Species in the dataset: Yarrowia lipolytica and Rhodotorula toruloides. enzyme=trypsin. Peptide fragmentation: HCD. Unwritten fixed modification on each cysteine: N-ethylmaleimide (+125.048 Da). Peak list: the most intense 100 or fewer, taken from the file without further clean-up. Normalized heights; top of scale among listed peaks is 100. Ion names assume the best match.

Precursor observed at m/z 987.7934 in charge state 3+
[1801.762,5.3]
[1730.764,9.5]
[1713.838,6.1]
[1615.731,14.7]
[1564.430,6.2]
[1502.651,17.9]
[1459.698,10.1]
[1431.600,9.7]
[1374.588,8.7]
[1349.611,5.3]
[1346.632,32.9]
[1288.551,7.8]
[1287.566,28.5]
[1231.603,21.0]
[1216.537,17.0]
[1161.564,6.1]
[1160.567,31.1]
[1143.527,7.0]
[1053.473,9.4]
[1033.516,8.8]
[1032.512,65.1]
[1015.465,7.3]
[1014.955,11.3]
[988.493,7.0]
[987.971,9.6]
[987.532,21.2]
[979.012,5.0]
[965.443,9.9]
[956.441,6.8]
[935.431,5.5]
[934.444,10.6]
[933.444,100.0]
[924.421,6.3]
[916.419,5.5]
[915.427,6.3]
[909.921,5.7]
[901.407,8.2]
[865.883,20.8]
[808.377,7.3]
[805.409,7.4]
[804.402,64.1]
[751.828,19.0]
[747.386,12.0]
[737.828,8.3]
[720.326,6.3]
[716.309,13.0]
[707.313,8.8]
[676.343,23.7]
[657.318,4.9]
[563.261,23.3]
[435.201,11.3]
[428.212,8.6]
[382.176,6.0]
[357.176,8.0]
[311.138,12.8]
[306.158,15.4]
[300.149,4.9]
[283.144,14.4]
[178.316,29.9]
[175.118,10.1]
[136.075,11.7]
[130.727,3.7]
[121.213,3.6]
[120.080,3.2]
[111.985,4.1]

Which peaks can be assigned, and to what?
y8 at 933.44; y9 at 1032.51; y7 at 804.40; y12 at 1346.63; y10 at 1160.57; b11 at 1287.57; y5 at 676.34; y4 at 563.26; y11 at 1231.60; b16++ at 865.88; b14++ at 751.83; b14 at 1502.65; b10 at 1216.54; y2 at 306.16; b15 at 1615.73; a2 at 283.14; b13++ at 716.31; b2 at 311.14; y6 at 747.39; imm(Y) at 136.08; y3 at 435.20; b19++ at 1014.96; y8 13C at 934.44; y1 at 175.12; y13 at 1459.70; b18++ at 965.44; b13 at 1431.60; b16 at 1730.76; b9 at 1053.47; y9 13C at 1033.52; b13-H2O++ at 707.31; b12 at 1374.59; LDAQ internal at 428.21; b17++ at 901.41; QVE internal at 357.18; y7 13C at 805.41; b15++ at 808.38; b19++ 13C at 1015.47; b22++ at 1143.53; b18-H2O++ at 956.44; y8-H2O at 915.43; b8 at 924.42; y10 13C at 1161.56; b3 at 382.18; y8-NH3 at 916.42; imm(F) at 120.08

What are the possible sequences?
YFADGVRDEYASGALDAQVEGALQEMR
Certainty: confident, 99%
Also possible: none in contention